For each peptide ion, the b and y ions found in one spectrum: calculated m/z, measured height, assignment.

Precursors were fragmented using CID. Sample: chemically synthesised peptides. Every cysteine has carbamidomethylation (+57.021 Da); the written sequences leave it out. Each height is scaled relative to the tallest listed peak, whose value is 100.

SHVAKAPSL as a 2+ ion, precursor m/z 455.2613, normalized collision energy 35
picco 132.102 int. 1 "y1" / picco 198.106 int. 1 "b4 2+" / picco 219.134 int. 3 "y2" /
picco 225.098 int. 99 "b2" / picco 258.163 int. 1 "y5 2+" / picco 262.153 int. 1 "b5 2+" /
picco 316.187 int. 20 "y3" / picco 324.167 int. 57 "b3" / picco 343.216 int. 1 "y7 2+" /
picco 346.198 int. 6 "b7 2+" / picco 387.224 int. 10 "y4" / picco 389.714 int. 21 "b8 2+" /
picco 395.204 int. 8 "b4" / picco 411.745 int. 25 "y8 2+" / picco 515.319 int. 9 "y5" /
picco 523.299 int. 4 "b5" / picco 586.356 int. 78 "y6" / picco 594.336 int. 12 "b6" /
picco 685.424 int. 100 "y7" / picco 691.389 int. 2 "b7" / picco 778.421 int. 2 "b8"

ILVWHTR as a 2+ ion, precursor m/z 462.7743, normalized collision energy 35
picco 175.119 int. 3 "y1" / picco 227.175 int. 47 "b2" / picco 276.167 int. 11 "y2" /
picco 300.156 int. 4 "y4 2+" / picco 326.244 int. 13 "b3" / picco 349.690 int. 68 "y5 2+" /
picco 406.232 int. 30 "y6 2+" / picco 413.226 int. 28 "y3" / picco 512.323 int. 4 "b4" /
picco 599.305 int. 68 "y4" / picco 649.382 int. 7 "b5" / picco 698.373 int. 100 "y5" /
picco 750.430 int. 2 "b6" / picco 811.457 int. 6 "y6"

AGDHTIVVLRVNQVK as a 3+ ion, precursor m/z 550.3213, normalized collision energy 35
picco 187.624 int. 1 "y3 2+" / picco 191.079 int. 1 "b4 2+" / picco 244.093 int. 4 "b3" /
picco 246.181 int. 5 "y2" / picco 294.179 int. 2 "y5 2+" / picco 298.145 int. 6 "b6 2+" /
picco 372.230 int. 4 "y6 2+" / picco 374.240 int. 3 "y3" / picco 381.152 int. 14 "b4" /
picco 397.214 int. 1 "b8 2+" / picco 428.772 int. 5 "y7 2+" / picco 478.306 int. 6 "y8 2+" /
picco 482.199 int. 13 "b5" / picco 488.283 int. 6 "y4" / picco 527.840 int. 31 "y9 2+" /
picco 531.806 int. 31 "b10 2+" / picco 581.341 int. 8 "b11 2+" / picco 584.382 int. 51 "y10 2+" /
picco 587.351 int. 7 "y5" / picco 595.283 int. 14 "b6" / picco 634.906 int. 62 "y11 2+" /
picco 638.362 int. 27 "b12 2+" / picco 694.352 int. 33 "b7" / picco 702.391 int. 100 "b13 2+" /
picco 703.436 int. 48 "y12 2+" / picco 743.452 int. 25 "y6" / picco 751.926 int. 51 "b14 2+" /
picco 760.949 int. 23 "y13 2+" / picco 789.460 int. 9 "y14 2+" / picco 793.420 int. 6 "b8" /
picco 856.536 int. 3 "y7" / picco 906.504 int. 2 "b9" / picco 955.605 int. 2 "y8" /
picco 1054.673 int. 1 "y9" / picco 1062.605 int. 1 "b10" / picco 1161.674 int. 1 "b11" /
picco 1167.757 int. 1 "y10" / picco 1268.805 int. 1 "y11" / picco 1275.717 int. 1 "b12" /
picco 1403.775 int. 1 "b13"

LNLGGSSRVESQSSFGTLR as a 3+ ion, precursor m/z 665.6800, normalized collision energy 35
picco 195.129 int. 1 "y3 2+" / picco 228.134 int. 14 "b2" / picco 288.203 int. 3 "y2" /
picco 297.174 int. 1 "y5 2+" / picco 341.218 int. 8 "b3" / picco 384.206 int. 2 "y7 2+" /
picco 389.251 int. 2 "y3" / picco 393.217 int. 1 "b8 2+" / picco 398.240 int. 3 "b4" /
picco 442.751 int. 1 "b9 2+" / picco 446.272 int. 9 "y4" / picco 448.235 int. 3 "y8 2+" /
picco 455.261 int. 1 "b5" / picco 491.751 int. 3 "y9 2+" / picco 507.272 int. 6 "b10 2+" /
picco 542.293 int. 4 "b6" / picco 556.273 int. 2 "y10 2+" / picco 593.341 int. 17 "y5" /
picco 605.807 int. 4 "y11 2+" / picco 658.334 int. 2 "b13 2+" / picco 680.373 int. 10 "y6" /
picco 683.857 int. 7 "y12 2+" / picco 701.850 int. 8 "b14 2+" / picco 727.373 int. 10 "y13 2+" /
picco 767.405 int. 16 "y7" / picco 770.889 int. 10 "y14 2+" / picco 775.384 int. 8 "b15 2+" /
picco 785.426 int. 3 "b8" / picco 799.400 int. 22 "y15 2+" / picco 803.895 int. 7 "b16 2+" /
picco 827.911 int. 100 "y16 2+" / picco 854.418 int. 4 "b17 2+" / picco 884.453 int. 84 "y17 2+" /
picco 884.495 int. 84 "b9" / picco 895.463 int. 2 "y8" / picco 910.961 int. 4 "b18 2+" /
picco 941.474 int. 11 "y18 2+" / picco 982.495 int. 6 "y9" / picco 1013.537 int. 3 "b10" /
picco 1100.569 int. 2 "b11" / picco 1111.538 int. 1 "y10" / picco 1210.606 int. 1 "y11" /
picco 1228.628 int. 1 "b12" / picco 1315.660 int. 1 "b13" / picco 1366.707 int. 1 "y12"

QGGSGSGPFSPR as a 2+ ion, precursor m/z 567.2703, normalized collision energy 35
picco 175.119 int. 5 "y1" / picco 186.087 int. 3 "b2" / picco 243.109 int. 3 "b3" /
picco 272.172 int. 76 "y2" / picco 330.141 int. 7 "b4" / picco 359.204 int. 95 "y3" /
picco 374.193 int. 1 "y7 2+" / picco 387.162 int. 2 "b5" / picco 402.704 int. 3 "y8 2+" /
picco 446.220 int. 8 "y9 2+" / picco 474.194 int. 13 "b6" / picco 474.730 int. 13 "y10 2+" /
picco 503.241 int. 13 "y11 2+" / picco 506.272 int. 5 "y4" / picco 531.216 int. 5 "b7" /
picco 603.325 int. 66 "y5" / picco 628.269 int. 1 "b8" / picco 660.346 int. 100 "y6" /
picco 747.378 int. 36 "y7" / picco 775.337 int. 8 "b9" / picco 804.400 int. 43 "y8" /
picco 862.369 int. 11 "b10" / picco 891.432 int. 10 "y9" / picco 948.453 int. 13 "y10" /
picco 959.422 int. 1 "b11" / picco 1005.475 int. 3 "y11"

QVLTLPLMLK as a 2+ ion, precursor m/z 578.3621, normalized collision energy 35
picco 228.134 int. 9 "b2" / picco 260.197 int. 4 "y2" / picco 301.191 int. 2 "y5 2+" /
picco 341.218 int. 9 "b3" / picco 391.237 int. 5 "y3" / picco 408.257 int. 6 "y7 2+" /
picco 464.799 int. 21 "y8 2+" / picco 504.321 int. 7 "y4" / picco 555.350 int. 33 "b5" /
picco 601.374 int. 100 "y5" / picco 652.403 int. 1 "b6" / picco 714.458 int. 50 "y6" /
picco 765.487 int. 2 "b7" / picco 815.506 int. 32 "y7" / picco 896.527 int. 3 "b8" /
picco 928.590 int. 38 "y8" / picco 1009.611 int. 7 "b9" / picco 1027.658 int. 2 "y9"

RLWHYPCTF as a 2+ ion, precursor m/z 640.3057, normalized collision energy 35
picco 267.134 int. 2 "y2" / picco 270.192 int. 1 "b2" / picco 297.169 int. 1 "b4 2+" /
picco 378.701 int. 5 "b5 2+" / picco 427.165 int. 8 "y3" / picco 427.227 int. 8 "b6 2+" /
picco 456.272 int. 7 "b3" / picco 505.713 int. 1 "y7 2+" / picco 507.242 int. 21 "b7 2+" /
picco 524.217 int. 49 "y4" / picco 557.766 int. 11 "b8 2+" / picco 562.255 int. 1 "y8 2+" /
picco 593.331 int. 34 "b4" / picco 687.281 int. 21 "y5" / picco 756.394 int. 100 "b5" /
picco 824.340 int. 6 "y6" / picco 853.447 int. 2 "b6" / picco 1010.419 int. 2 "y7" /
picco 1013.477 int. 3 "b7" / picco 1114.525 int. 1 "b8" / picco 1123.503 int. 1 "y8"

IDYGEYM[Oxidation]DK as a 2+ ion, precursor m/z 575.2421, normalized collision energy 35
picco 229.118 int. 22 "b2" / picco 262.140 int. 4 "y2" / picco 351.144 int. 1 "y5 2+" /
picco 392.182 int. 9 "b3" / picco 409.175 int. 6 "y3" / picco 449.203 int. 3 "b4" /
picco 461.187 int. 66 "y7 2+" / picco 518.700 int. 2 "y8 2+" / picco 572.238 int. 1 "y4" /
picco 578.246 int. 1 "b5" / picco 701.281 int. 14 "y5" / picco 741.309 int. 3 "b6" /
picco 758.303 int. 53 "y6" / picco 888.344 int. 3 "b7" / picco 921.366 int. 100 "y7" /
picco 1003.371 int. 3 "b8" / picco 1036.393 int. 20 "y8"